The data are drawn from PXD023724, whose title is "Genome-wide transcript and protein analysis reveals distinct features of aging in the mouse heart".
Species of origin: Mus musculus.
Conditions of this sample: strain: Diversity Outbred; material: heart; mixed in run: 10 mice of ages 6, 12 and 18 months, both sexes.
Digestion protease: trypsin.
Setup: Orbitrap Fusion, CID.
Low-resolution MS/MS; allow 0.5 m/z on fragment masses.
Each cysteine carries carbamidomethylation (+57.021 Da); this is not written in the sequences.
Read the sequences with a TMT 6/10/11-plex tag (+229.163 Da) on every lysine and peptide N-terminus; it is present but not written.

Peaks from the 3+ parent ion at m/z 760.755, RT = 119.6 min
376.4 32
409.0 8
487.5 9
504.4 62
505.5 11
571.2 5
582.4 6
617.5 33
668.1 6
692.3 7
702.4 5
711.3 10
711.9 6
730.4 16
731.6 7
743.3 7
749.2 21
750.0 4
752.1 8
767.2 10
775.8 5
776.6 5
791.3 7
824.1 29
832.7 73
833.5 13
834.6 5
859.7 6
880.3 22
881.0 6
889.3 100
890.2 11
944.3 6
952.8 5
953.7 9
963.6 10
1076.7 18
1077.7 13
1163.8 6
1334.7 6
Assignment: LFSQEELSGNSELIQK
Probability correct: 0.99
Next best: -
Mods: only the fixed ones; Matched intensity: 68%; Bond coverage: 9 of 15; Protein: Protein NDRG2 (Ndrg2, Q9QYG0); Position in protein: 201-216; Organism: Mus musculus; Cleavage: one end was not made by the enzyme; Residues whose order the peaks leave open: L1-E6, G9-N10
Fragment matches: 376.4 y1 | 504.4 y2 | 505.5 y2 13C | 582.4 b8^2 | 617.5 y3 | 668.1 b10^2 | 702.4 b11-H2O^2 | 711.3 b11^2 | 730.4 y4 | 767.2 b12-H2O^2 | 775.8 b12^2 | 832.7 b13^2 | 859.7 y5 | 889.3 b14^2 | 963.6 b6 | 1076.7 b7 | 1077.7 b7 13C | 1163.8 b8 | 1334.7 b10